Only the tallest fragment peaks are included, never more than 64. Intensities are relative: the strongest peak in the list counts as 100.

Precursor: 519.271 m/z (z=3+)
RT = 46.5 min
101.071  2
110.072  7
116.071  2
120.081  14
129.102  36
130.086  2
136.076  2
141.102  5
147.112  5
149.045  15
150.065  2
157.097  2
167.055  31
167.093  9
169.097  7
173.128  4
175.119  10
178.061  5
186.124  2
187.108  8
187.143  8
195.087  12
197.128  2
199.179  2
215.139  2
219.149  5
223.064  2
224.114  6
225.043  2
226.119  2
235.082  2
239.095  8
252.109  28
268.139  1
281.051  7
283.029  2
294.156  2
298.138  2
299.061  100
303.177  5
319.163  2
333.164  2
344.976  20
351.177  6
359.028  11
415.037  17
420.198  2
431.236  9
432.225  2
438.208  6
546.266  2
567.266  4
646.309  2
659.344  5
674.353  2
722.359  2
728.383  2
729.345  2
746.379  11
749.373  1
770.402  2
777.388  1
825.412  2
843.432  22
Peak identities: [(175.119, "y1"), (303.177, "y2"), (431.236, "y3"), (546.266, "y4"), (659.344, "y5"), (746.379, "y6"), (843.432, "y7"), (252.109, "b2"), (351.177, "b3"), (438.208, "b4"), (729.345, "y6-NH3"), (333.164, "b3-H2O"), (420.198, "b4-H2O"), (567.266, "b5-H2O"), (224.114, "a2"), (101.071, "immonium Q"), (110.072, "immonium H"), (120.081, "immonium F")]
Proposed sequence: [Carbamidomethyl]-GHVSFKPSLDQQR
Assignment confidence: 60%
Lower-ranked matches: GH[Carbamidomethyl]VSFKPSLDQQR, probability 15%
Too few site-determining ions to place the modification firmly.

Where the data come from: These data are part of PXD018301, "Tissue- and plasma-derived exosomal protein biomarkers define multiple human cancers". The study covers Homo sapiens and Mus musculus. Conditions of this sample: strain: Pan02 (pancreatic cancer cell line); material: exosomes from cell culture supernatant; extract: sequential ultracentrifugation, tryptic digest. For digestion, trypsin was used. Spectra were acquired by HCD fragmentation.